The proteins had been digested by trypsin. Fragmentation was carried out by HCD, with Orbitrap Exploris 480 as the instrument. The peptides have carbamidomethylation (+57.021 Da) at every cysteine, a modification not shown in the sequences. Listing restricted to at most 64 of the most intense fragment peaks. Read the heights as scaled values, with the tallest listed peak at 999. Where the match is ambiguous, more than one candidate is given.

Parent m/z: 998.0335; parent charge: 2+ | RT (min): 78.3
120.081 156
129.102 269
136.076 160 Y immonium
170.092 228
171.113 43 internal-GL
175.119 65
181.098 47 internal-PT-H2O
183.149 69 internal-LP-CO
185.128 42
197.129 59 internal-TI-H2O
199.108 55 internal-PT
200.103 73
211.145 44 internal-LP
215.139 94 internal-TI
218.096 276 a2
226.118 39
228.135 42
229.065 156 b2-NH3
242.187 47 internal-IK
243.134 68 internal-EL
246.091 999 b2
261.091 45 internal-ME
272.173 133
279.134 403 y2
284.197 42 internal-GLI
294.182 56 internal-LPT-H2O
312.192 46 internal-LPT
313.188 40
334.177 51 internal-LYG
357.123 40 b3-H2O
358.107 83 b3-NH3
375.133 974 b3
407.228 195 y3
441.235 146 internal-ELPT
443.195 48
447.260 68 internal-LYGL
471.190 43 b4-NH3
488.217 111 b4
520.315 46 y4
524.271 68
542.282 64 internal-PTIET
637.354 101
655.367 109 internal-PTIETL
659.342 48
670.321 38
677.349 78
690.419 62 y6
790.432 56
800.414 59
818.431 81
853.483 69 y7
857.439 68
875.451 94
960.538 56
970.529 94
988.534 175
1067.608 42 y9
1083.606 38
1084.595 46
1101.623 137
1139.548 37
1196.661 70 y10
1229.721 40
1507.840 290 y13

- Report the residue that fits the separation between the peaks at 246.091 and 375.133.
  A gap of 129.042 fits glutamate (E), residue mass 129.043.

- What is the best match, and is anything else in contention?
  NMELPTIETLYGLIKPY
ID confidence: almost certain, 99%

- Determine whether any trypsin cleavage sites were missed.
  Count: 0.

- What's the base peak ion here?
  The peak at m/z 246.091 comes from b2, that is, the first 2 residues (NM), charge 1+.

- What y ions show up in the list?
  y2, y3, y4, y6, y7, y9, y10 and y13.

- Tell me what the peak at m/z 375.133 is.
  The ion b3 gives the peak at m/z 375.133; it corresponds to the first 3 residues (NME), charge 1+.